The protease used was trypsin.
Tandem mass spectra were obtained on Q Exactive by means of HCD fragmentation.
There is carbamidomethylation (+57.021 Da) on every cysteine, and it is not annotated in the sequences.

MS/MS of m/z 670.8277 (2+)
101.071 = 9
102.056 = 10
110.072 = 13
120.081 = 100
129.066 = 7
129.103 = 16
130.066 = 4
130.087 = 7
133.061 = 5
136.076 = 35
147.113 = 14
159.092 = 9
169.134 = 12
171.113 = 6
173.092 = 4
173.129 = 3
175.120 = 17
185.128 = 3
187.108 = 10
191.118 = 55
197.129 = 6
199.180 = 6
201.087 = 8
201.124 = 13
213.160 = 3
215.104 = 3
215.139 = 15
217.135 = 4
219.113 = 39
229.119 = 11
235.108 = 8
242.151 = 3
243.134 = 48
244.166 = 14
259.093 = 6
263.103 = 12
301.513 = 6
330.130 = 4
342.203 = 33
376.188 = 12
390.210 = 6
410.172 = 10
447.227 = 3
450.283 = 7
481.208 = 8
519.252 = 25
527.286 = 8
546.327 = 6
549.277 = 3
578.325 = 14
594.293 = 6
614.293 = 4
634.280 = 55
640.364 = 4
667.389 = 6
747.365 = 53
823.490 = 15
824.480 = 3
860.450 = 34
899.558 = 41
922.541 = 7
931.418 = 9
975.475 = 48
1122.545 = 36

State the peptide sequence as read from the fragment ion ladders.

In neutral form, the 2+ precursor at m/z 670.8277 has a mass of 1339.641 Da.

Reading the y ions from the C-terminus, with water plus a proton (19.018) as the start:
y1 175.120: +156.102 = R
y3 390.210: +215.090 = a gap that may be N + T, or Q + S (this step gives no order)
y4 519.252: +129.042 = E
y5 634.280: +115.028 = D
y6 747.365: +113.085 = L/I
y7 860.450: +113.085 = L/I
y8 975.475: +115.025 = D
y9 1122.545: +147.070 = F
MH+ exceeds the last y ion by 218.10, corresponding to a gap that may be A + F (this step gives no order)

b ions, from the N-terminus, starting at a proton (1.007):
b2 219.113: +218.106 = a gap that may be A + F (this step gives no order)
b4 481.208: +262.095 = a gap that may be D + F, or M + M (this step gives no order)
b5 594.293: +113.085 = L/I

These steps get as far as [218.106]FDLLDE[215.090]R, leaving the gaps open. L = Leu or Ile.

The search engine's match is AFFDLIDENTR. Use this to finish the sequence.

218.106 = AF (calculated 218.106)
215.090 = NT (calculated 215.091)
The whole peptide comes to 1339.641 Da, against 1339.641 measured.

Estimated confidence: very high
Marked peaks: 175.120 = y1 +R; 390.210 = y3 +NT; 519.252 = y4 +E; 634.280 = y5 +D; 747.365 = y6 +I; 860.450 = y7 +L; 975.475 = y8 +D; 1122.545 = y9 +F; 219.113 = b2 +AF; 481.208 = b4 +FD; 594.293 = b5 +L; 191.118 = a2; 201.124 = int. DL-28; 229.119 = int. DL; 235.108 = int. FD-28; 263.103 = int. FD; 342.203 = int. DLI; 376.188 = int. FDL; 410.172 = int. FFD; 102.056 = immonium E; 120.081 = immonium F